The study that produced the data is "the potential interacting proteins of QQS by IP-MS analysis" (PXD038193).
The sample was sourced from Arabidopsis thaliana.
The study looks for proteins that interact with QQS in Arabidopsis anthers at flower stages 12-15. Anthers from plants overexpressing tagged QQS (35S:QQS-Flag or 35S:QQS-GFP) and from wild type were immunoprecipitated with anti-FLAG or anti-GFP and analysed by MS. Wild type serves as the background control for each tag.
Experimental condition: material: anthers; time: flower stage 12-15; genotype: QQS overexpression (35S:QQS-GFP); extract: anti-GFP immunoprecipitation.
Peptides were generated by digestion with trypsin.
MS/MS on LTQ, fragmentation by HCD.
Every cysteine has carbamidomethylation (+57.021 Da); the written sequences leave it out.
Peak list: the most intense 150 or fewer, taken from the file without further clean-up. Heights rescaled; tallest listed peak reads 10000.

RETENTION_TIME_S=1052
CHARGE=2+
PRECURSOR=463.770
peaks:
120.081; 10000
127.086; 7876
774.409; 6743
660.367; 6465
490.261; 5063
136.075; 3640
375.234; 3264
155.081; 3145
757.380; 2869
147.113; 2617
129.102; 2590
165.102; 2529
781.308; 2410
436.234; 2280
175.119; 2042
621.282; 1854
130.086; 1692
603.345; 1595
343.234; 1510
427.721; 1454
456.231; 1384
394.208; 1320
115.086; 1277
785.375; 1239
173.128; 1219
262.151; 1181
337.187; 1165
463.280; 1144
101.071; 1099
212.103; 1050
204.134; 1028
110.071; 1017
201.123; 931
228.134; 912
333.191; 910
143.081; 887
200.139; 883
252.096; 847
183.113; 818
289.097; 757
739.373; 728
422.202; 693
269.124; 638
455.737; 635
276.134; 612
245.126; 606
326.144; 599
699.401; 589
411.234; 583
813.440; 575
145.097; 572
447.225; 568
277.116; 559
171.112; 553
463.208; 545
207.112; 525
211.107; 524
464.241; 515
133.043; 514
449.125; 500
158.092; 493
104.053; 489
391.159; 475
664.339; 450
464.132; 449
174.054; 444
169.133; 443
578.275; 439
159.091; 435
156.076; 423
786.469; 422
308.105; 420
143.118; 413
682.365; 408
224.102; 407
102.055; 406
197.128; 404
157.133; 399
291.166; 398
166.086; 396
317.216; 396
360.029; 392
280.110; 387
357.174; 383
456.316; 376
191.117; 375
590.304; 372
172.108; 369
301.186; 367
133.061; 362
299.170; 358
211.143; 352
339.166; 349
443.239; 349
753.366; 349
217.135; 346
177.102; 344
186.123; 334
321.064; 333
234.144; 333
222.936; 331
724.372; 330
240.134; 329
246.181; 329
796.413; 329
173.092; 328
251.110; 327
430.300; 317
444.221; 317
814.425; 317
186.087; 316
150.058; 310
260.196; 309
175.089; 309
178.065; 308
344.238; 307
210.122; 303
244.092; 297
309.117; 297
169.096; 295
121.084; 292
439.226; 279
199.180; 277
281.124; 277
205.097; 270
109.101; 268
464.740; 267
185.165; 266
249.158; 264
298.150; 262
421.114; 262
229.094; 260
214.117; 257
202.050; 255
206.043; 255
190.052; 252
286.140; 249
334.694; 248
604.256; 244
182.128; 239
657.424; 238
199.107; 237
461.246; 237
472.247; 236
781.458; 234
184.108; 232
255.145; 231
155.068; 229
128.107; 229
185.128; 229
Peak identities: 147.113 (y1) | 246.181 (y2) | 343.234 (y3) | 456.316 (y4) | 699.401 (y6) | 813.440 (y7) | 228.134 (b2) | 129.102 (y1-H2O) | 130.086 (y1-NH3) | 682.365 (y6-NH3) | 796.413 (y7-NH3) | 210.122 (b2-H2O) | 211.107 (b2-NH3) | 664.339 (b6-NH3) | 200.139 (a2) | 102.055 (imm E) | 344.238 (y3 isotope)
Putative peptide: LNNELPVK
Match probability: 90%
Alternatives: none
Formula: C41H71N11O13; Theoretical neutral mass: 925.5233 Da; Matched intensity: 11%; Observed mass: 925.525 Da